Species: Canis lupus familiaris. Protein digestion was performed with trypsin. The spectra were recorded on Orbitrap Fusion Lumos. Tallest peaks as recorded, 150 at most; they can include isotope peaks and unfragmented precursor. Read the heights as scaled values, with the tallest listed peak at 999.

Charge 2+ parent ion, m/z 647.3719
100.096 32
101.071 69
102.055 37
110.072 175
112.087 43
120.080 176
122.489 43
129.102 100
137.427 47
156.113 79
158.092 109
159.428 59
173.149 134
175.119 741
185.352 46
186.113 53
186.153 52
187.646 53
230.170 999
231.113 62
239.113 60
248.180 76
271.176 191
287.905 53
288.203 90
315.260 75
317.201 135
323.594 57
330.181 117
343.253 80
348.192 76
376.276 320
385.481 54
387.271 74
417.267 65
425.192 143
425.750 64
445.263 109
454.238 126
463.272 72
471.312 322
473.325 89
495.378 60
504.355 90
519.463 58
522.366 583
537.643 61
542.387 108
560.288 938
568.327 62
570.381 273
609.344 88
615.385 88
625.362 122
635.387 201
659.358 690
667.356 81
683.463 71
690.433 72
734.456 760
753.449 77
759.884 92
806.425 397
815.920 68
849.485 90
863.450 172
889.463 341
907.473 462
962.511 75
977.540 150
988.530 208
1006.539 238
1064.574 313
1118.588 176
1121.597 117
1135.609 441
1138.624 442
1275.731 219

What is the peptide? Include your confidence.
(+229.16)-SQDVFTVIR [99%]

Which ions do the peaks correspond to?
230.170 tag ion, 560.288 b3, 734.456 y6, 175.119 y1, 659.358 b4, 907.473 b6, 806.425 b5, 889.463 b6-H2O, 1006.539 b7, 988.530 b7-H2O, 635.387 y5, 271.176 y2-NH3, 120.080 imm. F, 977.540 y8, 317.201 b1, 330.181 VFT-H2O internal, 445.263 b2, 158.092 y1-NH3, 849.485 y7, 288.203 y2, 348.192 VFT internal, 387.271 y3, 101.071 imm. Q, 417.267 a2, 112.087 imm. R-NH3

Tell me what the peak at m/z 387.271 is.
m/z 387.271 corresponds to y3, i.e. the last 3 residues (VIR), charge 1+.

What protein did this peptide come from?
Aminopeptidase (ENPEP, A0A8C0P9A0), residues 844 to 852 (shared; other genes: 1).

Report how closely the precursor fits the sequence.
Since the calculated m/z is 647.3718, the error works out to +0.1 ppm.